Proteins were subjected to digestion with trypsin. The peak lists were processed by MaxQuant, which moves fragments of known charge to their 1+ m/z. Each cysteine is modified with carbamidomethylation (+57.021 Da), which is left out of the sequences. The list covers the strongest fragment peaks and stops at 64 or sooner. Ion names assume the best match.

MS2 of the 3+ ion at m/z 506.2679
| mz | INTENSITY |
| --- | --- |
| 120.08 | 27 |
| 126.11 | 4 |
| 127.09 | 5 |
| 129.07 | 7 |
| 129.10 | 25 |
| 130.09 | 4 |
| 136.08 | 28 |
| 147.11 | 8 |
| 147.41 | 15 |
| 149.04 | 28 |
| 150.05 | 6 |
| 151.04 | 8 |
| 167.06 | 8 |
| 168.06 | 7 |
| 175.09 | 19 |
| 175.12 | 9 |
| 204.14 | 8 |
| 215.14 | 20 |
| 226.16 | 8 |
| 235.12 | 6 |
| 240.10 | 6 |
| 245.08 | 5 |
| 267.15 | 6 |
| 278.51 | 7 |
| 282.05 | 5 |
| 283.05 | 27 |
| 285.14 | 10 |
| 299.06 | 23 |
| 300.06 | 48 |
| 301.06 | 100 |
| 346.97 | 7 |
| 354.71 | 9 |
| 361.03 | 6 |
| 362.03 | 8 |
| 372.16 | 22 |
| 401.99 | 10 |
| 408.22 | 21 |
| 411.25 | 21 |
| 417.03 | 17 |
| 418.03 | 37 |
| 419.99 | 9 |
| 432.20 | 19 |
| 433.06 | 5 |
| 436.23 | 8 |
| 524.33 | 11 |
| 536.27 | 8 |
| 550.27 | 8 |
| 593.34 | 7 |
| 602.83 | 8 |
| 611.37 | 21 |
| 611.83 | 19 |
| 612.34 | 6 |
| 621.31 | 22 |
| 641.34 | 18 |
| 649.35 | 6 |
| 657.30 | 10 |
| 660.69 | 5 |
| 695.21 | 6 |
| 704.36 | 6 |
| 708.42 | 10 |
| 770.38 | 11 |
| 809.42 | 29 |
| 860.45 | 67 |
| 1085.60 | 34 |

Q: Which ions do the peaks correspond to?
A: 860.45 -> y9 | 1085.60 -> y11 | 120.08 -> F immonium | 129.10 -> y1-H2O | 408.22 -> y12 3+ | 432.20 -> b3 | 611.83 -> y12 2+ | 536.27 -> y6 | 204.14 -> y2 | 147.11 -> y1 | 602.83 -> y12-H2O 2+ | 649.35 -> y7 | 267.15 -> a2 | 130.09 -> y1-NH3

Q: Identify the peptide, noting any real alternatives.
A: FFHPKPNIGSSTGK
Certainty: 0.99